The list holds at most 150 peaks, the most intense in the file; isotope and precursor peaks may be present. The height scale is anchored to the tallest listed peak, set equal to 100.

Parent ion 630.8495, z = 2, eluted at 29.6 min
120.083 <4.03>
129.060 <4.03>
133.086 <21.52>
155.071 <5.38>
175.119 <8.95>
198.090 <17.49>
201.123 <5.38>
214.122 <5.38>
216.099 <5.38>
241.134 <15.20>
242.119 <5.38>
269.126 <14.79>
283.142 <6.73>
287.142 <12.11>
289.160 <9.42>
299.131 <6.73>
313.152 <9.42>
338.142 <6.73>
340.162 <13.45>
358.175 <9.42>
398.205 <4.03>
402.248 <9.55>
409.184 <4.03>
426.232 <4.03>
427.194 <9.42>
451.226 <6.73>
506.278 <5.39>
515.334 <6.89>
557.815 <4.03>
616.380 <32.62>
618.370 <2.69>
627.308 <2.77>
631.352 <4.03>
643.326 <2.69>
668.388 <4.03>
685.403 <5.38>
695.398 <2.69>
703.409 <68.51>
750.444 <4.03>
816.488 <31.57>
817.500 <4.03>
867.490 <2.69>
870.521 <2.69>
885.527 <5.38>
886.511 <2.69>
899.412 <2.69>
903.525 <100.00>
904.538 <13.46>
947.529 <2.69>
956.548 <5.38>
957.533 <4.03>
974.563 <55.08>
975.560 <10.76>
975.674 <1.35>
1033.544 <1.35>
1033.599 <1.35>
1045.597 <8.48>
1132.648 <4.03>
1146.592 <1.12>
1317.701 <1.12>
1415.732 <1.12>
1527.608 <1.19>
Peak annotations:
175.119  y1
198.090  b3-H2O
201.123  int. SL
216.099  b3
269.126  b4-H2O
289.160  y2
340.162  b5-H2O
358.175  b5
402.248  y3
427.194  b6-H2O
515.334  y4
557.815  y11-H2O 2+
616.380  y5
627.308  b8-H2O
685.403  y6-H2O
703.409  y6
816.488  y7
885.527  y8-H2O
886.511  y8-NH3
903.525  y8
956.548  y9-H2O
957.533  y9-NH3
974.563  y9
975.560  y9 isotope
1045.597  y10
1132.648  y11
Proposed peptide: AGSAASLSTLLNR (very high, 99%)
Calculated monoisotopic mass: 1259.6834 Da; Precursor mass error: +0.9 ppm; Intensity explained: 71%; Bond coverage: 11 of 12; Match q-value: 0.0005; Protein: Alpha-glucan water dikinase, chloroplastic isoform X1 (LOC101506240, A0A3Q7YGP6)

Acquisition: organism=Cicer arietinum. Cleaved with trypsin. The instrument in this experiment was TripleTOF 6600.